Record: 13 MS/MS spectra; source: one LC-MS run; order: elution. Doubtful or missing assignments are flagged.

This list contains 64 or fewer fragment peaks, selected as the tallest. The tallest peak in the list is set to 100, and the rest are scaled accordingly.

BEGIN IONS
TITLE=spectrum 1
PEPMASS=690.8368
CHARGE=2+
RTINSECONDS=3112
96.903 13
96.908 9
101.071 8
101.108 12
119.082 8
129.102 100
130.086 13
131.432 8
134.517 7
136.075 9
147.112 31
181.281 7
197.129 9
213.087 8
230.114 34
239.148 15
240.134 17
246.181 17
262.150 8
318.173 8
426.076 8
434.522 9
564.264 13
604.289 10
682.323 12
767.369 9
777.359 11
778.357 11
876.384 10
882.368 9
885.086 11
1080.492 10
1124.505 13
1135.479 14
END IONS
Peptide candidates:
* KQIEDYDQDVK | 99%
Mods: none | Bonds covered: 5 of 10
Peak annotations: y(1)-H2O (129.102), y(1) (147.112), y(2) (246.181), b(2)-NH3 (240.134), b(2)-H2O (239.148), b(9) (1135.479), y(1)-NH3 (130.086), y(9) (1124.505), precursor-NH3^2 (682.323), a(1) (101.108), y(5) (604.289), immonium Y (136.075), y(7) (882.368), immonium Q (101.071)

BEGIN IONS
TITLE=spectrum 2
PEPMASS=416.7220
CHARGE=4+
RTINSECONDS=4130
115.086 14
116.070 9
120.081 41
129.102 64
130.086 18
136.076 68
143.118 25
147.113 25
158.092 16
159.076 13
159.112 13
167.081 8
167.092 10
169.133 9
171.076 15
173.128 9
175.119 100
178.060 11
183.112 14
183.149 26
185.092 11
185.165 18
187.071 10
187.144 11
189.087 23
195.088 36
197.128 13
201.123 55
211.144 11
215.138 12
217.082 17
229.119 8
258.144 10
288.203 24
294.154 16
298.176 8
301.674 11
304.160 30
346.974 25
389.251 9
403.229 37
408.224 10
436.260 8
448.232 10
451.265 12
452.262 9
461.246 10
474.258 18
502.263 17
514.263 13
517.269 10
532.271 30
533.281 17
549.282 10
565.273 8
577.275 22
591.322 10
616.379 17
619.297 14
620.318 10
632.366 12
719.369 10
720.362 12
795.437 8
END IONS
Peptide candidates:
* GHVKPMPLSPSEVER picked at isotope +1 | 99%
Mods: none | Bonds covered: 8 of 14
Peak annotations: y(1) (175.119), y(3) (403.229), b(2) (195.088), y(4) (532.271), y(2) (304.160), b(9)^2 (474.258), b(3) (294.154), y(1)-NH3 (158.092), y(5) (619.297), y(4)-H2O (514.263), a(2) (167.092), int(PLS) (298.176)

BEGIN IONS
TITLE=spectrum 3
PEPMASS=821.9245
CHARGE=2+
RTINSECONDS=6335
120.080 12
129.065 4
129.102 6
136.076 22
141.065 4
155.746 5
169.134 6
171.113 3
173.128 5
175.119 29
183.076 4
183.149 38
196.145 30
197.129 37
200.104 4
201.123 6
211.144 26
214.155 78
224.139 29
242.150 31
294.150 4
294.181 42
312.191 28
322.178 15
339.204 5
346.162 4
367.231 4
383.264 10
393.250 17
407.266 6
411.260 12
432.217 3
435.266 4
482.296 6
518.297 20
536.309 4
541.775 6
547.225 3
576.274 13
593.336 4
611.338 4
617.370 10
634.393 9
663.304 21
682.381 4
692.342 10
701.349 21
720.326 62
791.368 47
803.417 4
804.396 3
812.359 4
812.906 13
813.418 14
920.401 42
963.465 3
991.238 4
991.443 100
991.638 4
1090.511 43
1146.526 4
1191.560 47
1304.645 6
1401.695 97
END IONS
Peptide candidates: unassigned

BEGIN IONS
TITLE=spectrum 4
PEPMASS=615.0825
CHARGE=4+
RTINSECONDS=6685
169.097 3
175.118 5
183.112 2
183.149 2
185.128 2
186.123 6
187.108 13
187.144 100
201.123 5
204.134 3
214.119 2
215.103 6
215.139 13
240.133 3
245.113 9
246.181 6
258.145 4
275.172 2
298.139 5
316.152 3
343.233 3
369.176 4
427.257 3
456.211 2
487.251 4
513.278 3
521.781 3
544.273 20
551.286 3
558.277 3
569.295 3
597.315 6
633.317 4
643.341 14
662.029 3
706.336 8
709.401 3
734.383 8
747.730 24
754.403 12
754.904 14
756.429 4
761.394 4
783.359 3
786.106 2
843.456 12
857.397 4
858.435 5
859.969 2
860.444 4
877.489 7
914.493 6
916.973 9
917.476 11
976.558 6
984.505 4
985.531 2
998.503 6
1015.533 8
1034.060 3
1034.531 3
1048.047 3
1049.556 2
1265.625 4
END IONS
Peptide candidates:
* TLGAEVRPVPAVPYRDPNNYVK picked at isotope +2 | 30%
* none of these | 70%
Peak annotations: a(2) (187.144), y(20)^3 (747.730), b(2) (215.139), y(6) (734.383), b(19)-NH3^2 (1015.533), y(2) (246.181), y(10)^2 (633.317), y(10) (1265.625), y(17)^3 (662.029), y(18)-H2O^2 (1048.047), b(7)-H2O (709.401)

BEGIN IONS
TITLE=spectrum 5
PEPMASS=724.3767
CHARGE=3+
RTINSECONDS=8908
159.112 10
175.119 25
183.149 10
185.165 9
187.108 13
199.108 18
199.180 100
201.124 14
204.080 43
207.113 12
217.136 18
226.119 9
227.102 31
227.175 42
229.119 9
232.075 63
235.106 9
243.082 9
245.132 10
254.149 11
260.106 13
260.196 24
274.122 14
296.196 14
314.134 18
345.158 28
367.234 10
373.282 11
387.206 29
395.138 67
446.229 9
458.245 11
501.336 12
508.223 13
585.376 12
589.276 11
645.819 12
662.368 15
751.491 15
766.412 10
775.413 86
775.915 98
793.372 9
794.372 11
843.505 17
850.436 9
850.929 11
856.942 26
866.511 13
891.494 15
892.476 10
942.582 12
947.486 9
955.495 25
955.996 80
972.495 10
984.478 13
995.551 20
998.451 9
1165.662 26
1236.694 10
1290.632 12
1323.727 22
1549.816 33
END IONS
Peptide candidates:
* ILC[+57.0215]AYPESAGLEDHLQIIK picked at isotope +1 | 95%
Mods: carbamidomethylation on C3 | Bonds covered: 13 of 18
Peak annotations: a(2) (199.180), y(14)^2 iso1 (775.915), y(14)^2 (775.413), int(C[+57.0215]AY) (395.138), b(2) (227.175), y(14) (1549.816), b(3) (387.206), int(LC[+57.0215]A) (345.158), y(10) (1165.662), y(15)^2 (856.942), y(2) (260.196), y(12) (1323.727), y(8) (995.551), int(PES) (314.134), y(12)^2 (662.368), y(6) (751.491), int(LC[+57.0215]AY) (508.223), y(7) (866.511), y(4) (501.336), y(3) (373.282), b(4) (458.245), y(17)^2 (972.495), y(14)-H2O^2 (766.412), y(11) (1236.694), y(16)^2 (892.476)

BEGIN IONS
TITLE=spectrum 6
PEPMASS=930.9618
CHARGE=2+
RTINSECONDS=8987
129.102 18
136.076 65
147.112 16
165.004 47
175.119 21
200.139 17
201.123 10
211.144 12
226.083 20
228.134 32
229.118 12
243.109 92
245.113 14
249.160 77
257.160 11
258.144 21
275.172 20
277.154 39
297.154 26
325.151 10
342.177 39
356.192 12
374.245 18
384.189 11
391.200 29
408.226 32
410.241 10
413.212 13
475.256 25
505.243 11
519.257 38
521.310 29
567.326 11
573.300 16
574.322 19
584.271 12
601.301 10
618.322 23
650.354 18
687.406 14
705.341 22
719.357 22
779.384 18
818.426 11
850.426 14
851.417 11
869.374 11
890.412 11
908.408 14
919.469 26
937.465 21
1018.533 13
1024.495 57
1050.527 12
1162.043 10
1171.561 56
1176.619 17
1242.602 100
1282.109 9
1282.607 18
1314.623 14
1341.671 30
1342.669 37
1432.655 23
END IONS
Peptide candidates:
* YINQVAFSSAEEFVQK picked at isotope +1 | 99%
Mods: none | Bonds covered: 14 of 15
Peak annotations: y(11) (1242.602), int(NQ) (243.109), a(2) (249.160), immonium Y (136.076), y(9) (1024.495), y(10) (1171.561), int(NQV) (342.177), b(2) (277.154), b(4) (519.257), y(12) iso1 (1342.669), int(IN) (228.134), y(12) (1341.671), b(3) (391.200), y(4) (521.310), y(8)-H2O (919.469), b(5) (618.322), y(2)-NH3 (258.144), y(8) (937.465), y(2) (275.172), y(5) (650.354), y(6) (779.384), y(1)-H2O (129.102), y(3) (374.245), int(IN-CO) (200.139), y(1) (147.112), y(7) (850.426), int(NQVA) (413.212), int(INQ) (356.192), y(2)-H2O (257.160), b(7)-H2O (818.426), b(5)-NH3 (601.301)

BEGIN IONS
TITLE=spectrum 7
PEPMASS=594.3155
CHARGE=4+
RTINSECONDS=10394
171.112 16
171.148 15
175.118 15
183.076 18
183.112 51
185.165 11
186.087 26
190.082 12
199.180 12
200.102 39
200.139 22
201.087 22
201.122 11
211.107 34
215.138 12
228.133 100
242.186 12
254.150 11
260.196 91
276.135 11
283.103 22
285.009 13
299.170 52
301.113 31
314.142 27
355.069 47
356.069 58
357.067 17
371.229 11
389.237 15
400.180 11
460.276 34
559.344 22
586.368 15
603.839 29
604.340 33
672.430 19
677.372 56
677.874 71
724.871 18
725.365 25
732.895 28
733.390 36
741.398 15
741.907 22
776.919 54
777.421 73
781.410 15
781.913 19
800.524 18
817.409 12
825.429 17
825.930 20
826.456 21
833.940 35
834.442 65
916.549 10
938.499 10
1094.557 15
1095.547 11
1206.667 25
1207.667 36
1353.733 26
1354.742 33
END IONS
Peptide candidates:
* N[+0.9840]GQVVAELIDDTYKTHTGGILK picked at isotope +1 | 55%
* none of these | 45%
Peak annotations: y(2) (260.196), b(3) (301.113), b(3)-H2O (283.103), y(14)^2 iso1 (781.913), y(13)^2 (724.871), y(14)^2 (781.410), y(2)-H2O (242.186), b(4) (400.180)

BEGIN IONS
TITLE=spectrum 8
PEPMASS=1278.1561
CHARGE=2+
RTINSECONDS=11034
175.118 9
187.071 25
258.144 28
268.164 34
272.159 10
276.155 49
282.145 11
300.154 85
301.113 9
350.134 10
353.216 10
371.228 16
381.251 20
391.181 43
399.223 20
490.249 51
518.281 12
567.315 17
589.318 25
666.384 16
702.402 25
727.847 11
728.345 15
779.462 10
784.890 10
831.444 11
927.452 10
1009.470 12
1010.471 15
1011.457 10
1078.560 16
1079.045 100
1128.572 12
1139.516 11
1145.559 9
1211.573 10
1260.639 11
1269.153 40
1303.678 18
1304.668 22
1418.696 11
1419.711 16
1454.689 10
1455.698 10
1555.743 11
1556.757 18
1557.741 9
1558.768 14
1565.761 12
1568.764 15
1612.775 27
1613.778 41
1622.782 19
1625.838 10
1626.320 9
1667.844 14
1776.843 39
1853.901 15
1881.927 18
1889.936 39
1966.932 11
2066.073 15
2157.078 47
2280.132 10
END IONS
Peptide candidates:
* EGLVPAVLYGHDGTN[+0.9840]SLELVVDEK | 65%
* none of these | 35%
Peak annotations: y(20)^2 (1079.045), b(3) (300.154), y(4) (490.249), y(2) (276.155), y(20) (2157.078), y(3) (391.181), y(15) (1613.778), precursor-H2O^2 (1269.153), y(17) (1889.936), y(16) (1776.843), int(VPA) (268.164), y(2)-H2O (258.144), b(2) (187.071), y(5) (589.318), y(6) (702.402), y(12) (1304.668), b(4) (399.223), int(LVPA) (381.251), y(14) (1556.757), b(6) (567.315), b(7) (666.384), y(13) (1419.711), a(4) (371.228), b(18) (1853.901), b(20) (2066.073), y(21)^2 (1128.572), b(3)-H2O (282.145), y(7) (831.444), b(22) (2280.132), a(3) (272.159), b(18)^2 (927.452), b(8) (779.462)

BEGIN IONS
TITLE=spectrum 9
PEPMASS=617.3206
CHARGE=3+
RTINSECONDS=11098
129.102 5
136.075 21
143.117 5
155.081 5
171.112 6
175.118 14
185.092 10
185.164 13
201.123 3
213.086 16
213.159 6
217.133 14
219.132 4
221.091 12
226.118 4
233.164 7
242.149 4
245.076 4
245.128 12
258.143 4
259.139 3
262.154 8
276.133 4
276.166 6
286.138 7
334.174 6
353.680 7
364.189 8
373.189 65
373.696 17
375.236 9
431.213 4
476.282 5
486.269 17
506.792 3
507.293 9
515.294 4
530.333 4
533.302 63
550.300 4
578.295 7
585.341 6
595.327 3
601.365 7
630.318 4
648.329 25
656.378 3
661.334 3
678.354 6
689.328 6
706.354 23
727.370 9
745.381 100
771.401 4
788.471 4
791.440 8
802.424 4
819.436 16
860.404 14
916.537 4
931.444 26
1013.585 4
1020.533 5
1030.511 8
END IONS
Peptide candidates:
* YGLPFQLVADPDGTVTR picked at isotope +1 | 99%
Mods: none | Bonds covered: 14 of 16
Peak annotations: y(7) (745.381), y(5) (533.302), y(9) (931.444), y(6) (648.329), b(6) (706.354), immonium Y (136.075), int(LPFQ) (486.269), int(DP) (213.086), b(7) (819.436), y(1) (175.118), int(PF-CO) (217.133), y(8) (860.404), int(LV-CO) (185.164), b(2) (221.091), int(PF) (245.128), int(DP-CO) (185.092), y(7)-H2O (727.370), y(3) (375.236), a(7) (791.440), y(10) (1030.511), y(7)-H2O^2 (364.189), b(5) (578.295), int(VAD) (286.138), int(GL) (171.112), b(3) (334.174), a(6) (678.354), int(LV) (213.159), b(6)-NH3 (689.328), int(PFQLV) (585.341), y(2) (276.166), int(GL-CO) (143.117), y(4) (476.282), int(FQ) (276.133), y(5)-H2O (515.294), a(5) (550.300), int(QL) (242.149), y(6)-H2O (630.318), int(GTV) (258.143), int(PFQLVA) (656.378), y(2)-NH3 (259.139), int(TV) (201.123)

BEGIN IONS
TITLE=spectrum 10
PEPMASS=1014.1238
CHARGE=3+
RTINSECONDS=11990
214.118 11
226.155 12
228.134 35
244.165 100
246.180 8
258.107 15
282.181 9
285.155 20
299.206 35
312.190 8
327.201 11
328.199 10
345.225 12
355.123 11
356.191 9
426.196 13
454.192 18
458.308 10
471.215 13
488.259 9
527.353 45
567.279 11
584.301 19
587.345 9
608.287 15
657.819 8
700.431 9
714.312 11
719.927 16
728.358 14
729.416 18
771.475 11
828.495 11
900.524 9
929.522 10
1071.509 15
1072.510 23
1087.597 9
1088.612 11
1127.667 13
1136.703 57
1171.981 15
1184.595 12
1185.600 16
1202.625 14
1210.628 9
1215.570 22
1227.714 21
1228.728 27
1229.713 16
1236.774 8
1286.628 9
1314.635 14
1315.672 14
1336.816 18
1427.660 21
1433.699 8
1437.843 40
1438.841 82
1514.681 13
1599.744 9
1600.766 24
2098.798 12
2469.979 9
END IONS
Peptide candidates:
* IGGVAADLPYGWVDKC[+57.0215]EDFC[+57.0215]DYFDPK picked at isotope +3 | 60%
* none of these | 40%
Peak annotations: y(2) (244.165), b(3) (228.134), a(4) (299.206), b(7) (584.301), y(2)-H2O (226.155), b(4) (327.201), y(4)-H2O (488.259)

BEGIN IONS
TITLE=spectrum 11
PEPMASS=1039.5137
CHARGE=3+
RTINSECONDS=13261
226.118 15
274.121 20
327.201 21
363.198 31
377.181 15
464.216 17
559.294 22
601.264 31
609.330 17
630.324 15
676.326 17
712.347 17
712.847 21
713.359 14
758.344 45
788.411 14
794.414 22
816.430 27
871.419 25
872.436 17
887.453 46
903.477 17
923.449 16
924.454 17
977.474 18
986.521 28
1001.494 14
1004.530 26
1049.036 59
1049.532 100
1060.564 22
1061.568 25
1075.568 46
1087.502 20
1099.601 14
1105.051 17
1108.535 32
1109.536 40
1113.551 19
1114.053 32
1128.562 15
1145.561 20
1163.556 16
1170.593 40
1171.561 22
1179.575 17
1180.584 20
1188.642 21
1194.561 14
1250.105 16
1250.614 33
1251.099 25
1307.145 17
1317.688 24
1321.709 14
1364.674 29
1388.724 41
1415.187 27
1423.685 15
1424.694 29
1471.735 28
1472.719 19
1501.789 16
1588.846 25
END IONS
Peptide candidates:
* VDEPTLQMTFLVNDSPFAGQEGQFVTSR picked at isotope +3 | 80%
* VDEPTLQMTFLVN[+0.9840]DSPFAGQEGQFVTSR picked at isotope +2 | 5%
* none of these | 15%
Deamidation and a 13C precursor both add about 1 Da.
Peak annotations (first sequence): y(10) iso1 (1109.536), y(10) (1108.535), y(3) (363.198), y(13) iso1 (1424.694), b(13)-NH3 (1471.735), y(7) (794.414), y(13)^2 iso1 (712.847), y(11) iso1 (1180.584), y(11) (1179.575), y(13)^2 (712.347), y(8) iso1 (924.454), y(5) (609.330), y(8) (923.449), y(13) (1423.685)

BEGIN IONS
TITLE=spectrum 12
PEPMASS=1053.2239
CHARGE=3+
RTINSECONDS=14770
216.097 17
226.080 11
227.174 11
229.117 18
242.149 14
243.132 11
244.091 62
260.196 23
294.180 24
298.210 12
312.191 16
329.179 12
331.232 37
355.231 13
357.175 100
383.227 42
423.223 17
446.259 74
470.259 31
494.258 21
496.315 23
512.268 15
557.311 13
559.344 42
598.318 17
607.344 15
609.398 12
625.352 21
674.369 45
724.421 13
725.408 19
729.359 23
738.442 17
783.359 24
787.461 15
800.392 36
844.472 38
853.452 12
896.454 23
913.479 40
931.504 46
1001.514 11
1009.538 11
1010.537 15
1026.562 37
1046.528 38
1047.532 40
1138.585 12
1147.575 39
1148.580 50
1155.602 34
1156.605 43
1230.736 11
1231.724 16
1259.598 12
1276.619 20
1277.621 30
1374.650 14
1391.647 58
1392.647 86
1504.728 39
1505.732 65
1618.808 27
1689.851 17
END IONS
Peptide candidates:
* NEILQMALLEPTLAILDETDSGLDIDALK picked at isotope +3 | 99%
Mods: none | Bonds covered: 21 of 28
Peak annotations: b(3) (357.175), y(13) iso1 (1392.647), y(4) (446.259), y(14) iso1 (1505.732), b(2) (244.091), y(13) (1391.647), y(11) iso1 (1148.580), y(9) (931.504), y(6) (674.369), b(10) iso1 (1156.605), y(5) (559.344), int(PTLA) (383.227), b(8) (913.479), y(10) iso1 (1047.532), y(14) (1504.728), y(11) (1147.575), y(10) (1046.528), y(8) (844.472), b(9) (1026.562), y(3) (331.232), b(7) (800.392), b(10) (1155.602), b(4) (470.259), y(12) iso1 (1277.621), int(PTL-H2O) (294.180), b(7)-NH3 (783.359), y(2) (260.196), b(8)-NH3 (896.454), b(6) (729.359), y(12) (1276.619), int(LD) (229.117), b(5) (598.318), a(2) (216.097), int(PTL) (312.191), b(9)-NH3 iso1 (1010.537), int(LQ) (242.149), int(ILQ) (355.231), int(PTLAIL) (609.398), b(10)-NH3 (1138.585), a(3) (329.179), y(12)-NH3 (1259.598), int(ALL) (298.210), int(IL) (227.174), int(EI) (243.132), b(9)-NH3 (1009.538), b(2)-H2O (226.080)

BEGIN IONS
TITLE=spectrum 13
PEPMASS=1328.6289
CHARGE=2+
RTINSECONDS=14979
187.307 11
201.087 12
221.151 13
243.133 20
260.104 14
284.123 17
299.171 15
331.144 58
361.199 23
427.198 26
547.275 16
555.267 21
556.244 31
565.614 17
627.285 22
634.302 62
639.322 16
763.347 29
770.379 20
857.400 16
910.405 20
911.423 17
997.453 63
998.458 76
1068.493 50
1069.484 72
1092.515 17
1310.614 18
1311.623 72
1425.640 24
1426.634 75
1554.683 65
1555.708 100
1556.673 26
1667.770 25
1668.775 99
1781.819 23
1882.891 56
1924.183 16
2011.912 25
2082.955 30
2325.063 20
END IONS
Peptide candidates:
* QMALEAESLLEEELASFESWWR picked at isotope +2 | 90%
Mods: none | Bonds covered: 10 of 21
Peak annotations: y(7) iso1 (998.458), y(10) iso1 (1311.623), y(7) (997.453), y(4) (634.302), b(3) (331.144), y(8) (1068.493), b(5)-NH3 (556.244), y(5) (763.347), b(4)-NH3 (427.198), y(2) (361.199), b(6)-NH3 (627.285), b(5)-H2O (555.267), y(6) (910.405), y(10) (1310.614), y(3) (547.275), b(2) (260.104)

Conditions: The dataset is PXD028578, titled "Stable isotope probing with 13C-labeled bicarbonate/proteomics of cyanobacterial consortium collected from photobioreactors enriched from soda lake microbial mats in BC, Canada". Recorded for this sample: organism: cyanobacterial consortium (Candidatus Phormidium alkaliphilum with heterotrophic bacteria); material: cell pellet; treatment: 13C-bicarbonate (2% 13C); setting: stirred photobioreactor, 16:8 h light:dark. Protease for the digest: trypsin. Which instrument and fragmentation? Q Exactive and HCD.